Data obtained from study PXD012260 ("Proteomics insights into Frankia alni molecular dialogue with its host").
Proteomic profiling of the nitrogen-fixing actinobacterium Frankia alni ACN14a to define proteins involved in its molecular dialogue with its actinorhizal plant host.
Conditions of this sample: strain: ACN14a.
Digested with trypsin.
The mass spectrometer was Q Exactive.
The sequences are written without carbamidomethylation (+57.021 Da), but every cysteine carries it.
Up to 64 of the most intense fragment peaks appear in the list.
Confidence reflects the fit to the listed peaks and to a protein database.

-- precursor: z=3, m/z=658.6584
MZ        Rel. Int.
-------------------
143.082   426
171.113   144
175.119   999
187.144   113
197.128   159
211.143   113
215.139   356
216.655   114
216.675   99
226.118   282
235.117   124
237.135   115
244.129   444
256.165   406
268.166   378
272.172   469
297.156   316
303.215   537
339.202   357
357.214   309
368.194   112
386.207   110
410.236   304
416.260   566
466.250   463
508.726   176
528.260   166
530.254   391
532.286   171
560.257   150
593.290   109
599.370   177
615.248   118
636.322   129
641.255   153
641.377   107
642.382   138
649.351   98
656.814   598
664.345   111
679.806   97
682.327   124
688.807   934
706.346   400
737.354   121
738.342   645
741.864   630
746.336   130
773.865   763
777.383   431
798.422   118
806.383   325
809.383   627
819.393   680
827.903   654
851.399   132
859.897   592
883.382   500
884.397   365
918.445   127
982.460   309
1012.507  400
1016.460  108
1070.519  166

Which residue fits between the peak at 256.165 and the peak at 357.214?
Gap of 101.049 observed, consistent with residue mass 101.048 for threonine (T).

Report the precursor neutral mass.
From (m/z − 1.00728) × 3 we get 1972.953 Da.

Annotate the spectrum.
y1: 175.119
y4: 530.254
y6: 746.336
y7: 883.382
y8: 982.460
y9++: 560.257
y12++: 688.807
y13++: 738.342
y14++: 773.865
y15++: 809.383
y16++: 859.897
b2: 143.082
b3: 256.165
b4: 357.214
y4-CH4SO: 466.250
y6-CH4SO: 682.327
y9-CH4SO++: 528.260
y12-CH4SO++: 656.814
y12-H2O++: 679.806
y13-CH4SO++: 706.346
y14-CH4SO++: 741.864
y15-CH4SO++: 777.383
y16-CH4SO++: 827.903
y16-NH3++: 851.399
b4-H2O: 339.202
b5-H2O: 410.236
internal-AV: 171.113
internal-LT-CO: 187.144
internal-LT-H2O: 197.128
internal-LT: 215.139
internal-TAA-H2O: 226.118
internal-HV: 237.135
internal-TAA: 244.129

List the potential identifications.
AALTAAVGAEHVHTDAHM(+15.99)R 99%

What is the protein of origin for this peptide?
FAD-binding PCMH-type domain-containing protein (FRAAL2801, Q0RM07), residues 79 to 97.